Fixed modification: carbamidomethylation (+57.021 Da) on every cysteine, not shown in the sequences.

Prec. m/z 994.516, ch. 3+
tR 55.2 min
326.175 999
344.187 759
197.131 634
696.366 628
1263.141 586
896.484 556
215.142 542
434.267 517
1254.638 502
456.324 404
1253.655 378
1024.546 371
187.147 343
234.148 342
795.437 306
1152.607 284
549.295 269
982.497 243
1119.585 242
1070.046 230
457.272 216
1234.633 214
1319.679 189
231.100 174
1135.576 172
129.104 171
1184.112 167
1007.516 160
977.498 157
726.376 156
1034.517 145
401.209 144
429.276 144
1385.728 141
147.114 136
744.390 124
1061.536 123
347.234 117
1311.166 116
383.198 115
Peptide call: LTELGTEVADKLDTNQTQQTVFDSLSK, 99%
PTMs: none
Matched intensity: 87%
Backbone bonds with an ion: 19 of 26
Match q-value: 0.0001
Protein: MarR family transcriptional regulator (RAK27_07735, A0AAW9JPI0)
Location: 105-131
Neutral mass: 2980.526 Da
Order not shown by the fragments: L1-T2, A9-D13, T14-Q16
Annotation: b3-H2O 326.175 | b3 344.187 | b2-H2O 197.131 | y6 696.366 | y23²⁺ 1263.141 | y8 896.484 | b2 215.142 | y4 434.267 | y11 1253.655 | y9 1024.546 | a2 187.147 | y2 234.148 | y7 795.437 | y10 1152.607 | y5 549.295 | y20²⁺ 1119.585 | y19²⁺ 1070.046 | b4 457.272 | y22²⁺ 1234.633 | y24²⁺ 1319.679 | TE internal 231.100 | y10-NH3 1135.576 | y1-H2O 129.104 | y21²⁺ 1184.112 | y9-NH3 1007.516 | b7-H2O 726.376 | TELG internal 401.209 | a4 429.276 | b13 1385.728 | y1 147.114 | b7 744.390 | y19-NH3²⁺ 1061.536 | y3 347.234 | y24-NH3²⁺ 1311.166

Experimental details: Sample conditions: material: bacterial cells; medium: meat simulation medium; time: exponential growth phase. Digested with trypsin. Setup: Q Exactive HF-X, HCD.